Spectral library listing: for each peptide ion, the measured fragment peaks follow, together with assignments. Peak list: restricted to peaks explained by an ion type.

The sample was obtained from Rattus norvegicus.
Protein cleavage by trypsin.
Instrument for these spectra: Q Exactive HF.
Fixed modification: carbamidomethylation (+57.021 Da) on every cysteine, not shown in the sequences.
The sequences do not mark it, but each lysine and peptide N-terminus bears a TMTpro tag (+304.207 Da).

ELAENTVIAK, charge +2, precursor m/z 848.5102
305.214 7 whole tag
406.262 4 a1
434.256 18 b1
451.319 20 y1
519.346 3 a2
522.357 21 y2
547.341 11 b2
590.383 2 a3
618.378 12 b3
635.441 19 y3
719.430 2 a4
734.509 7 y4
747.420 13 b4
833.469 1 a5
835.557 6 y5
839.505 5 parent-H2O++
861.463 12 b5
934.514 3 a6
944.499 7 b6-H2O
949.599 8 y6
962.510 20 b6
1033.584 4 a7
1043.568 8 b7-H2O
1044.558 2 b7-NH3
1061.579 23 b7
1078.643 6 y7
1149.680 6 y8
1156.653 1 b8-H2O
1157.638 2 b8-NH3
1174.663 19 b8
1245.700 10 b9
1262.765 5 y9
1696.015 100 parent
ID confidence: firm